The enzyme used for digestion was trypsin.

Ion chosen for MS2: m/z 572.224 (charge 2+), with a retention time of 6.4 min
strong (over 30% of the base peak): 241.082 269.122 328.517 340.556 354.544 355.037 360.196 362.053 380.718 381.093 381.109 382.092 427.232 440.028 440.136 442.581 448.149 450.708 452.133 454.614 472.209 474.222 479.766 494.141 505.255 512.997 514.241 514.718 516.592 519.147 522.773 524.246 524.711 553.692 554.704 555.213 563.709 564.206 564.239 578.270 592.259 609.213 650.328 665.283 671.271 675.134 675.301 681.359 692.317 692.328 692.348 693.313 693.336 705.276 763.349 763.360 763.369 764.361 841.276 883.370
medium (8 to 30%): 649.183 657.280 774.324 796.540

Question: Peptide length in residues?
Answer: 9 amino acid residues.

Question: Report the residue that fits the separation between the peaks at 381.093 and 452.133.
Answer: The gap equals 71.040 and corresponds to alanine (A), which has a residue mass of 71.037.

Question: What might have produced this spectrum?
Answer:
  Y[+79.9663]HANSMGQR: high

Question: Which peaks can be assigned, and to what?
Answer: 474.222 y4-NH3; 360.196 y3; 450.708 y8 2+; 692.317 y6; 763.349 y7; 452.133 b3; 883.370 y8-NH3; 381.093 b2; 563.709 p-NH3 2+; 578.270 y5; 841.276 b7

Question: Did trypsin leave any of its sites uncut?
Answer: It has none.

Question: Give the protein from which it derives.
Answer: Homeobox-containing protein 1 (HMBOX1, Q6NT76), residues 137 to 145.